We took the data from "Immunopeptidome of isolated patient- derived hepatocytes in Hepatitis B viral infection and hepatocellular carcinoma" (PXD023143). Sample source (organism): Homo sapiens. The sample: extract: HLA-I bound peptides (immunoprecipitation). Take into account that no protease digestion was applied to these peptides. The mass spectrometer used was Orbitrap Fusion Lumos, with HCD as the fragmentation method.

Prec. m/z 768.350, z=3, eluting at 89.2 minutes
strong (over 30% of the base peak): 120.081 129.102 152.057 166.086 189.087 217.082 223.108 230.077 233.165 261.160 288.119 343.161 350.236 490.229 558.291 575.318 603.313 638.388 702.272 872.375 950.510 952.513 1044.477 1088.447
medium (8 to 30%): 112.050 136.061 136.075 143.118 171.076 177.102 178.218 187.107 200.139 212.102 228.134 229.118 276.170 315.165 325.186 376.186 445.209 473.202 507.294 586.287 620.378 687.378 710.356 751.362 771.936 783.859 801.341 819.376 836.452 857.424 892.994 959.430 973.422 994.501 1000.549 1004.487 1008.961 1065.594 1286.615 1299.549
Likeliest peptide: SEAVADREDDPNFFKMVEGF
Est. probability: 0.90
Competing matches: none in contention
Modified residues: none
Chemical formula: C101H147N25O35S
Monoisotopic mass: 2302.0212 Da
Explained intensity: 31%
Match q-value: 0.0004
Protein's organism: Homo sapiens
Observed mass: 2302.028 Da
Order not shown by the fragments: S1-E2, V4-D9, P11-N12, K15-E18
Peak identities:
  120.08 immonium F
  166.09 y1
  189.09 a2
  217.08 b2
  223.11 y2
  288.12 b3
  710.36 y6
  857.42 y7
  973.42 b9
  1004.49 y8
  1088.45 b10
  1299.55 b12